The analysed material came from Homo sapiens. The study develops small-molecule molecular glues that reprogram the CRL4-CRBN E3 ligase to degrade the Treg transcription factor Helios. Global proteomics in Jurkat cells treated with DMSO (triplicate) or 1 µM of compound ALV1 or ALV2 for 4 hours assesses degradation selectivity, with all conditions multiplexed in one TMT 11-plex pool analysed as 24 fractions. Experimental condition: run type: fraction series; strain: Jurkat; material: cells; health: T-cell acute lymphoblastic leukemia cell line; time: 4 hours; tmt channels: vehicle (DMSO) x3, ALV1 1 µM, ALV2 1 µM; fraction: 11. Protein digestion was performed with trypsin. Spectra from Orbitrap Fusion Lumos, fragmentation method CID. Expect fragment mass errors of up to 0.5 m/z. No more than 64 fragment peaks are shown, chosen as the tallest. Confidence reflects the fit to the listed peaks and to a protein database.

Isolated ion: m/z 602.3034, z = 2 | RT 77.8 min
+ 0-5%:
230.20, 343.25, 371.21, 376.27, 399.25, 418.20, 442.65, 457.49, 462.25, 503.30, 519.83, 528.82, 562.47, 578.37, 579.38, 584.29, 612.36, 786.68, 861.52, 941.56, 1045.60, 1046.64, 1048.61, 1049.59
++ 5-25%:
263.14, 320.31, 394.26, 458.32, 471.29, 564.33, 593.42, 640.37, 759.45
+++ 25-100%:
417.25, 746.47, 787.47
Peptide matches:
1. (+229.16)-EGSHFPGPF	0.99
PTMs: a TMT 6/10/11-plex tag on the N-terminus
Calculated mass: 1202.5923 Da
Matched intensity: 76%
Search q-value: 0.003
Source protein: Gamma-interferon-inducible protein 16 (IFI16, Q16666)
Taxon: Homo sapiens
Observed mass: 1202.592 Da
Cleavage: one end was not made by the enzyme
Peaks accounted for: 263.14 [y2]; 320.31 [y3]; 417.25 [y4]; 564.33 [y5]; 640.37 [b4]; 787.47 [b5]; 394.26 [b5^2]; 941.56 [b7]; 471.29 [b7^2]; 519.83 [b8^2]; 759.45 [a5]; 593.42 [prec-18^2]; 418.20 [y4 isotope]